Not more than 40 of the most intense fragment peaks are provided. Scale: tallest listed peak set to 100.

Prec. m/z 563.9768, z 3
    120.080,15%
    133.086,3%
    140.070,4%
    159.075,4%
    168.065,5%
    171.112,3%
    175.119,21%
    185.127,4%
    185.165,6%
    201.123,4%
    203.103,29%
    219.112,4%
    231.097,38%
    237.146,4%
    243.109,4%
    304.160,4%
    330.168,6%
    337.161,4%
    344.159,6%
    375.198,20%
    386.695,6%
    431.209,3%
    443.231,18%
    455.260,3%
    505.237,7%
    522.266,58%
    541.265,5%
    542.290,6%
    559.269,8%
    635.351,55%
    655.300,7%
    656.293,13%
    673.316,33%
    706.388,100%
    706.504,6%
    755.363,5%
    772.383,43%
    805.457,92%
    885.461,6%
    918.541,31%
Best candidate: TEVTGANVLVAIFAER (confidence 99%)
Mods: none
Chemical formula: C75H124N20O24
Calculated mass: 1688.9097 Da
Error: -0.7 ppm
Protein match: ATP-dependent Clp protease, ATP-binding subunit clpA (Pden_3812, A1B8N4)
Residues: 103-118
Fragment assignments:
  706.388 y6+
  805.457 y7+
  522.266 y4+
  635.351 y5+
  772.383 b8+
  231.097 b2+
  673.316 b7+
  918.541 y8+
  203.103 a2+
  175.119 y1+
  375.198 y3+
  120.080 F immonium
  656.293 b7-NH3+
  559.269 b6+
  655.300 b7-H2O+
  505.237 y4-NH3+
  330.168 b3+
  885.461 b9+
  755.363 b8-NH3+
  541.265 b6-H2O+
  185.127 int(AI)
  243.109 int(GAN)
  201.123 int(VT)
  159.075 int(TG)
  304.160 y2+
  219.112 int(FA)
  171.112 int(VA)
  431.209 b4+

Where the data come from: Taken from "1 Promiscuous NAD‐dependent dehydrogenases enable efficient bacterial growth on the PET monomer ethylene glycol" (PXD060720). Sample: Paracoccus denitrificans SD1. The study asks which enzymes let Paracoccus denitrificans grow on the PET monomer ethylene glycol. Label-free whole-cell proteomics compared cells grown on ethylene glycol with cells grown on glyoxylate, and also profiled laboratory-evolved strains grown on ethylene glycol. Digested with trypsin. Tandem mass spectra were obtained on Orbitrap Exploris 480 by means of HCD fragmentation.